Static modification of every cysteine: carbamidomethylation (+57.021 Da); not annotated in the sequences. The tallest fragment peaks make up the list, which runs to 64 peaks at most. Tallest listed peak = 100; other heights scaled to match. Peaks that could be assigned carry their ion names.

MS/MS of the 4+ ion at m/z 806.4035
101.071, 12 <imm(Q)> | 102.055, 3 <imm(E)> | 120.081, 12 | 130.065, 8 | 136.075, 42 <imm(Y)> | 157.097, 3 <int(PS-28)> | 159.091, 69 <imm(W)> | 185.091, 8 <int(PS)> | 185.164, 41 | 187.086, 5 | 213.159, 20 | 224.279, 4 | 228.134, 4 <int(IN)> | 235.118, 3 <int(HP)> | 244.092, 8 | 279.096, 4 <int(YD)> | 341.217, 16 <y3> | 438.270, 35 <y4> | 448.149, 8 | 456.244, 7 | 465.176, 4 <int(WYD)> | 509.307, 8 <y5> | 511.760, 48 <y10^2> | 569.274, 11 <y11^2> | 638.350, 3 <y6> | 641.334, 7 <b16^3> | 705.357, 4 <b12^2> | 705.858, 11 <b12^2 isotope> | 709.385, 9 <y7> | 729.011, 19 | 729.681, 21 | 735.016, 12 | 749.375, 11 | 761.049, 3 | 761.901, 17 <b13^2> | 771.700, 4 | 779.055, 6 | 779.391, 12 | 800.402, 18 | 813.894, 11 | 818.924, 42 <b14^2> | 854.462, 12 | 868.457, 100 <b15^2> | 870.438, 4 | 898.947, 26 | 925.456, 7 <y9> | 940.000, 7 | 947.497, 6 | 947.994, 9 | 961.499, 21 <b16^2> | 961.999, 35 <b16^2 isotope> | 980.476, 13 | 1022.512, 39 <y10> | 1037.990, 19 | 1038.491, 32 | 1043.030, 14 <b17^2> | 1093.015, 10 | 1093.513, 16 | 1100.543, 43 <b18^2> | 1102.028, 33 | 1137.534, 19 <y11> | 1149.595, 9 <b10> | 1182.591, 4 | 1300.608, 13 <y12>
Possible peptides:
#1 RISVDEALQHPYINVWYDPSEAEAPPPK picked at isotope +1: probable
PTMs: none; Formula: C147H217N37O45; Bond coverage: 14 of 27; Protein match: Mitogen-activated protein kinase 8 (MAPK8, P45983); Protein positions: 309-336; Residues whose order the peaks leave open: R1-H10, P11-Y12, S20-E21, P26-K28

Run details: Species of origin: Homo sapiens. Sample details: material: cells; strain: 143B.TK- and its rho0 derivative (mixed); method: SILAC labelling, Q Exactive; silac mix: rho0 cells versus parental 143B.TK- cells; fraction: pH 4. Digested with trypsin. Fragmentation mode: HCD.